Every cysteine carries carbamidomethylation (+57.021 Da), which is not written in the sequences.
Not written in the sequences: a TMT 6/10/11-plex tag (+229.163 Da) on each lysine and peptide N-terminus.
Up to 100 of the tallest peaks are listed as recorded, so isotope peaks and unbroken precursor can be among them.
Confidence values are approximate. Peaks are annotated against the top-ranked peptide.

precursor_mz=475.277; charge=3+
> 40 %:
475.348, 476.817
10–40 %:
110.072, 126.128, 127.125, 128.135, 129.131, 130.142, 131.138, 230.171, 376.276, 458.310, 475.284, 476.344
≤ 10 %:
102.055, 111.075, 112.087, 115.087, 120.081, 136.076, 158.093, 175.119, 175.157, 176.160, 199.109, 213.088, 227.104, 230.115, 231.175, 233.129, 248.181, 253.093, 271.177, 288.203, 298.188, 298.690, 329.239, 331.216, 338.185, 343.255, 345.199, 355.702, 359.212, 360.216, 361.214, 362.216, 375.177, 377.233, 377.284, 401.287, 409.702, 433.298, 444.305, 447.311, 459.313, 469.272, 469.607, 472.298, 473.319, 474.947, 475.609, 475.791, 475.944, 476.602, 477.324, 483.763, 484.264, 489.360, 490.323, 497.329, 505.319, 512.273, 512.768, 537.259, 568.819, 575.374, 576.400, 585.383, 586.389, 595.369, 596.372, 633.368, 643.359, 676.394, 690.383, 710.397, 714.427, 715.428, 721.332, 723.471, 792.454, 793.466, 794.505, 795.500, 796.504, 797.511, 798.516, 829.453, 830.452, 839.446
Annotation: Imm-E at 102.06, Imm-H at 110.07, Imm-H+i at 111.08, Imm-R-17 at 112.09, reporter at 126.13, reporter at 127.13, reporter at 128.14, reporter at 129.13, reporter at 130.14, reporter at 131.14, y1-17 at 158.09, y1 at 175.12, whole tag at 230.17, whole tag+i at 231.18, DH internal at 253.09, y2-17 at 271.18, y2 at 288.20, y5(2+) at 298.19, y5(2+)+i at 298.69, a1 at 331.22, y6(2+) at 355.70, b1 at 359.21, b1+i at 360.22, y3 at 401.29, a2 at 444.31, y4 at 458.31, y4+i at 459.31, p-18(3+) at 469.27, p-18(3+)+i at 469.61, b2 at 472.30, b6(2+) at 483.76, b6(2+)+i at 484.26, b7(2+) at 512.27, b8(2+) at 568.82, b3 at 585.38, b3+i at 586.39, y5 at 595.37, y5+i at 596.37, y6 at 710.40, b4 at 714.43, b4+i at 715.43, b5 at 829.45, b5+i at 830.45, y7 at 839.45
Potential peptides:
* ELLEDHGLLR - 99%
Mods: only the fixed ones | Monoisotopic mass: 1422.8034 Da | Cleavages seen: 9 of 9 | Source protein: Probable ATP-dependent RNA helicase DHX34 (Dhx34, A6J8A0) | Residues: 690-699 | Species: Rattus norvegicus | Neutral mass: 1422.809 Da

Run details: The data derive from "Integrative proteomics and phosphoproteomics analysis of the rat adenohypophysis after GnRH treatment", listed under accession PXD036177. Material from Rattus norvegicus was analysed. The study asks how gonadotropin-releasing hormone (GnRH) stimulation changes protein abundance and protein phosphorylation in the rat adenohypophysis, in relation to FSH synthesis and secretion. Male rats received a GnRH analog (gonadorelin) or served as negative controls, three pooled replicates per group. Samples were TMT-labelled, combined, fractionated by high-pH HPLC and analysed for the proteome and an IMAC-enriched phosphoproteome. Cleavage enzyme: trypsin. MS/MS on Q Exactive HF, fragmentation by HCD.